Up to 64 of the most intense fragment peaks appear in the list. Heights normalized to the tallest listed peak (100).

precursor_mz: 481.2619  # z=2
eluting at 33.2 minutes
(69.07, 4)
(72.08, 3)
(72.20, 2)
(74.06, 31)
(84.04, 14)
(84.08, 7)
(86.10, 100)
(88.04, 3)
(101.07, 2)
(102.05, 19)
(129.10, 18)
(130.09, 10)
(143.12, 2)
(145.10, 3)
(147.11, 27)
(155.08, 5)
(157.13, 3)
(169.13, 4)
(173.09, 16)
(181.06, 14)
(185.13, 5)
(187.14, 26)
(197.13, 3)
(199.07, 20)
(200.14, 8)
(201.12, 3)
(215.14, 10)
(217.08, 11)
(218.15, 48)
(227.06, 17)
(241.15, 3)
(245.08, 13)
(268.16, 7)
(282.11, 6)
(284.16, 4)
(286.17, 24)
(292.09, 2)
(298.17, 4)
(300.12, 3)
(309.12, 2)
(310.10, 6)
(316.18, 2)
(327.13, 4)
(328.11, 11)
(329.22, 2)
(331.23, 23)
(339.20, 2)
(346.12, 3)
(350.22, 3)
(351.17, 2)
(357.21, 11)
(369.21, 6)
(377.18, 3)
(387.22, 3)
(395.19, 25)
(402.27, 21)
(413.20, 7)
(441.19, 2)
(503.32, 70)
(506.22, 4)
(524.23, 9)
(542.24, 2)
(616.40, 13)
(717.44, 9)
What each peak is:
86.10,imm. L/I
503.32,y5
218.15,y2
74.06,imm. T
147.11,y1
187.14,internal-TI-CO
286.17,internal-ITA
331.23,y3
402.27,y4
102.05,a1
129.10,y1-H2O
227.06,b2-H2O
173.09,internal-TA
84.04,imm. E-H2O
616.40,y6
245.08,b2
328.11,b3-H2O
217.08,a2
357.21,internal-TALA
130.09,y1-NH3
215.14,internal-TI
717.44,y7
200.14,y2-H2O
84.08,imm. K-NH3
268.16,internal-ITA-H2O
185.13,internal-AL
155.08,internal-TA-H2O
298.17,internal-TIT-H2O
197.13,internal-TI-H2O
346.12,b3
387.22,internal-TITA
145.10,internal-TA-CO
201.12,y2-NH3
350.22,y7-H2O^2
88.04,imm. D
157.13,internal-AL-CO
441.19,b4-H2O
542.24,b5-H2O
316.18,internal-TIT
Call: EDTITALAK (99%)
Calculated monoisotopic mass: 960.5128 Da
Precursor mass error: -3.7 ppm
Matched intensity: 81%
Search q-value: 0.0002
Order taken from the database: E1-D2

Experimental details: The specimen is from Nitrospira moscoviensis. Recorded for this sample: run type: fraction series; strain: M-1; genome: NZ_CP011801.1; material: cells; medium: NOB mineral salts medium with nitrite; setting: membrane bioreactor, steady state; extract: soluble protein fraction, high pH reversed-phase fractionated; fraction: high pH fraction 2. Enzyme used for proteolysis: trypsin. The instrument in this experiment was Q Exactive.